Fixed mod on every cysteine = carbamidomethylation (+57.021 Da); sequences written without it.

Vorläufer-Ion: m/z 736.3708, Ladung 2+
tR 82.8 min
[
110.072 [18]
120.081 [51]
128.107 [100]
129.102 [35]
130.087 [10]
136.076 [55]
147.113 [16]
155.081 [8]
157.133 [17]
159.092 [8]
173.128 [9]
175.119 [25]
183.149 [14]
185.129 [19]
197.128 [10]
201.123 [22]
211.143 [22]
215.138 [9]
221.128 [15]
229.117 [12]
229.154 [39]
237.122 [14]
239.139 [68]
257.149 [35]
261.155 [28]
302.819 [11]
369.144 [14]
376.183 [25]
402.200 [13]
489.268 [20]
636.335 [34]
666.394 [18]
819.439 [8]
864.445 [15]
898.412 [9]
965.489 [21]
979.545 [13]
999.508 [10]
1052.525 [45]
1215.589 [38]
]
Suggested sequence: (+42.01)-LTYSTEVFLDGGK (likely)
Measured neutral mass: 1470.727 Da
Ion assignments: 147.113: y1+ +K | 261.155: y3+ +GG | 376.183: y4+ +D | 489.268: y5+ +L | 636.335: y6+ +F | 864.445: y8+ +EV | 965.489: y9+ +T | 1052.525: y10+ +S | 1215.589: y11+ +Y | 257.149: b2+ +(+42.01)-LT | 129.102: y1-H2O+ | 130.087: y1-NH3+ | 239.139: b2-H2O+ | 402.200: b3-H2O+ | 128.107: a1+ | 229.154: a2+ | 201.123: internal EV-CO | 229.117: internal EV | 120.081: imm(F) | 136.076: imm(Y)

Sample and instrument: The analysed material came from Mus musculus. Peptides were generated by digestion with trypsin. Fragmented by HCD.